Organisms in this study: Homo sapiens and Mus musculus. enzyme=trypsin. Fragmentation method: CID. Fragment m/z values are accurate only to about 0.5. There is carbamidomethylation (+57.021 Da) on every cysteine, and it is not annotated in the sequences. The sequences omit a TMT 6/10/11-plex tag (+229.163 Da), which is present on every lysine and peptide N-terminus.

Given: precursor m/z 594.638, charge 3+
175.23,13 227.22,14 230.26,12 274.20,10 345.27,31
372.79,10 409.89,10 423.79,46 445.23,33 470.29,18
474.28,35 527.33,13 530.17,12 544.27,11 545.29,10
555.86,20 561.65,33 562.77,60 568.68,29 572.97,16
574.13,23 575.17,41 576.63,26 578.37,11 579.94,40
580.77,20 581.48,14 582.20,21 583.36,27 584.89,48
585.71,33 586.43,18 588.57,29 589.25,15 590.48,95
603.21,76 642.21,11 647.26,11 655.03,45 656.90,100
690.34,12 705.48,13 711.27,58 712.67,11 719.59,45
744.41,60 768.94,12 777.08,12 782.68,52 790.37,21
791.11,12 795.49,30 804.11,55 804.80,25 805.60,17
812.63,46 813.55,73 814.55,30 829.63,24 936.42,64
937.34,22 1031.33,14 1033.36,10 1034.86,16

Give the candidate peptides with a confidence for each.
1. DEESRPQPSGPPTR: firm, 99%

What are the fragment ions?
b10 2+ (656.90), y11 2+ (590.48), b3 (603.21), y9 (936.42), y7 (711.27), b13 2+ (804.11), b8 2+ (584.89), b5 2+ (423.79), y12 2+ (655.03), y13 2+ (719.59), a3 (575.17), b2 (474.28), b1 (345.27), b13-H2O 2+ (795.49), y9 iso1 (937.34), y4 (470.29), y1 (175.23), y5 (527.33), b11 2+ (705.48), b4 (690.34)

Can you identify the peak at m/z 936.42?
m/z 936.42 represents y9, namely the last 9 residues (PQPSGPPTR), charge 1+.

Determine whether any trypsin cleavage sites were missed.
No missed cleavages.

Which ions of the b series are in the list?
b1, b2, b3, b4, b5, b8, b10, b11 and b13.